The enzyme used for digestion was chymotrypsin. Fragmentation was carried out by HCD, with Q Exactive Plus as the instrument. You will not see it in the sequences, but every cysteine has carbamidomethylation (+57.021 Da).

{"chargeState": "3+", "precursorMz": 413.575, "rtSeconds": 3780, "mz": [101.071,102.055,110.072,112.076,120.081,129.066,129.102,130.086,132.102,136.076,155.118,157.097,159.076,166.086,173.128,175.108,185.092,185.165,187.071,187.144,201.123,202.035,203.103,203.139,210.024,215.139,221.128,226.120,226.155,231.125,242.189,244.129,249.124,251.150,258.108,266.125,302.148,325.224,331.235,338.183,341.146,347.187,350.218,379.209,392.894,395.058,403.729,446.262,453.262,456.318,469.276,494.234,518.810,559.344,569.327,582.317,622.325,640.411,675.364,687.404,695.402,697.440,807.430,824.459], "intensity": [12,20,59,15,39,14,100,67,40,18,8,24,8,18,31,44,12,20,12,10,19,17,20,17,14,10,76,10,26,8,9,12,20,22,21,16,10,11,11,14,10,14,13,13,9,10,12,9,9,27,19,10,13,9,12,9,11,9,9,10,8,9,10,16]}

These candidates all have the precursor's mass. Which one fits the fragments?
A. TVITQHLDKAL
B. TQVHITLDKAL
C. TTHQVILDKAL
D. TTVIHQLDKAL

D = TTVIHQLDKAL.

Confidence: confident
Annotation:
110.07: immonium H
175.11: a2
132.10: y1
203.10: b2
469.28: y8^2
203.14: y2
824.46: y7
350.22: internal VIH
518.81: y9^2
379.21: internal IHQ
403.73: y7-18^2
185.09: b2-18
101.07: immonium Q
331.24: y3
807.43: y7-17
494.23: internal HQLD
687.40: y6
446.26: y4
559.34: y5